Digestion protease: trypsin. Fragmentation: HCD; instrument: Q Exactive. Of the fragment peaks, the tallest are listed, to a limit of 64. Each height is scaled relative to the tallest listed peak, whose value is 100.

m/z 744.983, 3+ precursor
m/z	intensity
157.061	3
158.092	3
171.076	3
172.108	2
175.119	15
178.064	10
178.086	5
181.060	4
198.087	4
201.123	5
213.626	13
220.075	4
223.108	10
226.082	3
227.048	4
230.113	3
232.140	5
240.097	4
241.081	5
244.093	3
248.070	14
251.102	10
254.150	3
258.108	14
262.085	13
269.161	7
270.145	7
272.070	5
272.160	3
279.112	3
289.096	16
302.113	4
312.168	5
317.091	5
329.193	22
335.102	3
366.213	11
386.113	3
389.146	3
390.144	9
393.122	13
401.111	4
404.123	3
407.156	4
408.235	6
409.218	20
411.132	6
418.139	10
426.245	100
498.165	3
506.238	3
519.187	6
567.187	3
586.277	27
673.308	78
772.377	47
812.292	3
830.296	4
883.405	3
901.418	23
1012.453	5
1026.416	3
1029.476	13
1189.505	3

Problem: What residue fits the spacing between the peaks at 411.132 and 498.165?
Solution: The gap equals 87.033 and corresponds to serine (S), which has a residue mass of 87.032.

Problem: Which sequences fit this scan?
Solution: YSC(cam)SSSTGLTC(cam)QEVSC(cam)PPGR
How sure: 99%

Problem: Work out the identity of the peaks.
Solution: y1-NH3+ at 158.092, y1+ at 175.119, y4++ at 213.626, internal SC(cam)-CO at 220.075, a2+ at 223.108, internal QE-CO at 230.113, y2+ at 232.140, internal QE-H2O at 240.097, internal SC(cam) at 248.070, b2+ at 251.102, internal TGL-H2O at 254.150, internal QE at 258.108, internal TC(cam) at 262.085, internal TGL at 272.160, internal C(cam)Q at 289.096, y3-NH3+ at 312.168, internal SC(cam)S-H2O at 317.091, y3+ at 329.193, internal SC(cam)S at 335.102, internal TC(cam)Q at 390.144, b3-H2O+ at 393.122, y4-H2O+ at 408.235, y4-NH3+ at 409.218, b3+ at 411.132, internal C(cam)QE at 418.139, y4+ at 426.245, b4+ at 498.165, y9-H2O++ at 506.238, internal TC(cam)QE at 519.187, b5-H2O+ at 567.187, y5+ at 586.277, y6+ at 673.308, y7+ at 772.377, b8-H2O+ at 812.292, b8+ at 830.296, y8-H2O+ at 883.405, y8+ at 901.418, y9-NH3+ at 1012.453, b10-H2O+ at 1026.416, y9+ at 1029.476, y10+ at 1189.505

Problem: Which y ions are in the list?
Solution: y1, y2, y3, y4, y5, y6, y7, y8, y9 and y10.

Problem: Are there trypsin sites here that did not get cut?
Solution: The peptide contains none.